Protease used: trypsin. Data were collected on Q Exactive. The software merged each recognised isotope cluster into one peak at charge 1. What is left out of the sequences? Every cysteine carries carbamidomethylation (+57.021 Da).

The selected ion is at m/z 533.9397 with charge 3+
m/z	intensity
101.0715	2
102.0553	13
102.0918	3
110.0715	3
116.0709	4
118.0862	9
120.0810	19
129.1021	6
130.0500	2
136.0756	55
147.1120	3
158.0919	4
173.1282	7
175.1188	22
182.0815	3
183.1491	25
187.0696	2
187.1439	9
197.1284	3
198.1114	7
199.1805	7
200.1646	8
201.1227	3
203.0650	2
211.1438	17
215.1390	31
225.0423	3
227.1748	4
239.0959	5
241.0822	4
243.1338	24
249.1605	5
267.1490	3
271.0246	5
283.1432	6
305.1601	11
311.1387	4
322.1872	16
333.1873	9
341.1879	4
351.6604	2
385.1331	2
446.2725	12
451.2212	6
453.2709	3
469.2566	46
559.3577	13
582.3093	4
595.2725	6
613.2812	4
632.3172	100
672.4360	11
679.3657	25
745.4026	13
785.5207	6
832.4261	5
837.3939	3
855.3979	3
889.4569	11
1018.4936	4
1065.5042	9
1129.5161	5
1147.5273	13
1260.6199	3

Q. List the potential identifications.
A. IEPLEEGSIYFFR
Certainty: almost certain

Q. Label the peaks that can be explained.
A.
y1: 175.1188
y2: 322.1872
y3: 469.2566
y4: 632.3172
y5: 745.4026
y6: 832.4261
y7: 889.4569
y8: 1018.4936
y9: 1147.5273
y10: 1260.6199
b2: 243.1338
b4: 453.2709
b5: 582.3093
b8: 855.3979
y1-NH3: 158.0919
y2-NH3: 305.1601
y9-H2O: 1129.5161
b8-H2O: 837.3939
a2: 215.1390
int(SI-CO): 173.1282
int(PL-CO): 183.1491
int(EG): 187.0696
int(SI): 201.1227
int(PL): 211.1438
int(YF-CO): 283.1432
int(YF): 311.1387
int(PLEEGS): 613.2812
Imm-E: 102.0553
Imm-F: 120.0810
Imm-Y: 136.0756

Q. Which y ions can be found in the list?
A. y1, y2, y3, y4, y5, y6, y7, y8, y9 and y10.